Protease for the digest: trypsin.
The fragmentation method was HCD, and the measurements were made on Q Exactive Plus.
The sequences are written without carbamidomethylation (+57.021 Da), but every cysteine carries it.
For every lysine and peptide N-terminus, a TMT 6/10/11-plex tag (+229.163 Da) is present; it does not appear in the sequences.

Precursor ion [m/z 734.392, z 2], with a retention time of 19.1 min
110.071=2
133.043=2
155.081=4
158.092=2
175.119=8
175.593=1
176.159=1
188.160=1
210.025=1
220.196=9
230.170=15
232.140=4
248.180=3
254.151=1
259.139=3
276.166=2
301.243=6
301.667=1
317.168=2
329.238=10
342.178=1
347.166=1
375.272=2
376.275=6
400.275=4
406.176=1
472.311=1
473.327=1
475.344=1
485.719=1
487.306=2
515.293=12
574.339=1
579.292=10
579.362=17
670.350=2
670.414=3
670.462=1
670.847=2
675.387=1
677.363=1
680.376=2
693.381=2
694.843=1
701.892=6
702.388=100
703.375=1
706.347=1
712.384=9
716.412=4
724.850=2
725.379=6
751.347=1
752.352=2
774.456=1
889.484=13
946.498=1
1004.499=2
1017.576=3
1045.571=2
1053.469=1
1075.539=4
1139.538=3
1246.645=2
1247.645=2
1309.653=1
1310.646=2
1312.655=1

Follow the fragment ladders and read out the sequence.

With m/z 734.392 and charge 2+, the precursor has a neutral mass of 1466.769 Da.

The y series goes from the C-terminus, and its starting value is water plus a proton (19.018):
y1 175.119: +156.101 = R
y2 276.166: +101.047 = T
y(n) 579.292: +303.126 = perhaps M(+15.99) + R (order unknown)
y(n) 1139.538: +560.246 = a stretch that the mass alone does not identify
Mass difference, last y ion to MH+: 328.24 = V with the terminal +229.16

b ladder from the N-terminus, baseline proton = 1.007:
b1 329.238: +328.231 = V with the terminal +229.16
b2 400.275: +71.037 = A
b3 487.306: +87.031 = S
b4 574.339: +87.033 = S
b5 675.387: +101.048 = T
b6 774.456: +99.069 = V
b7 889.484: +115.028 = D
b8 946.498: +57.014 = G
b9 1045.571: +99.073 = V
What is left from the last b ion to MH+ less water: 404.20 = a stretch that the mass alone does not identify

Given the precursor mass, the b ion at 1045.571 and the y ion at 276.166 break bonds that are 147.05 apart: M(+15.99)

The peptide comes out as VASSTVDGVM[Oxidation]TR, calculated mass 1466.760 Da.

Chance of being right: 0.99
Marked peaks: 158.092 (y(1)-NH3) | 175.119 (y(1)) | 230.170 (cleaved tag) | 259.139 (y(2)-NH3) | 276.166 (y(2)) | 301.243 (a(1)) | 329.238 (b(1)) | 400.275 (b(2)) | 406.176 (y(3)-NH3) | 487.306 (b(3)) | 515.293 (y(5)-CH4SO) | 574.339 (b(4)) | 579.292 (y(5)) | 675.387 (b(5)) | 702.388 (precursor-CH4SO++) | 725.379 (precursor-H2O++) | 774.456 (b(6)) | 889.484 (b(7)) | 946.498 (b(8)) | 1004.499 (y(10)-CH4SO) | 1017.576 (a(9)) | 1045.571 (b(9)) | 1075.539 (y(11)-CH4SO) | 1139.538 (y(11))